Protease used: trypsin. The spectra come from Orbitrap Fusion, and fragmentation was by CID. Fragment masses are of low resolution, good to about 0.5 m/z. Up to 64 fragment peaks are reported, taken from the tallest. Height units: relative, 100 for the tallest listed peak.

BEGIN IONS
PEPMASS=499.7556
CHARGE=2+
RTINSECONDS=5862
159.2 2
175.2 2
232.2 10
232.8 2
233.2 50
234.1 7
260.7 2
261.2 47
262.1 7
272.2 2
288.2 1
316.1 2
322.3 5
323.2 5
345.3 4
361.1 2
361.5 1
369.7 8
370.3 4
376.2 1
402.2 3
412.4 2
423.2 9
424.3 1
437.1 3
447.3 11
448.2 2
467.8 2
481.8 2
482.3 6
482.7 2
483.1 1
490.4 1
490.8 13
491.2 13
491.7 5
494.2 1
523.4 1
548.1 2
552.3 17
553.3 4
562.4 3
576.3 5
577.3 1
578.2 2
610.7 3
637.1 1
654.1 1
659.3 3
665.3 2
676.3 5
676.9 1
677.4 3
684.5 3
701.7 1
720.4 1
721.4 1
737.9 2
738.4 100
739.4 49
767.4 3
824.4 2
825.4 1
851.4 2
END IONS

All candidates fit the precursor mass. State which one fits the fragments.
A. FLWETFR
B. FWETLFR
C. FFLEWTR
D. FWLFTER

Best fit: A

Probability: 99%
Fragment annotation: 175.2 y1; 233.2 a2; 261.2 b2; 322.3 y2; 369.7 y5^2; 423.2 y3; 424.3 y3 isotope; 447.3 b3; 448.2 b3 isotope; 490.8 precursor-H2O^2; 552.3 y4; 553.3 y4 isotope; 576.3 b4; 577.3 b4 isotope; 659.3 b5-H2O; 738.4 y5; 739.4 y5 isotope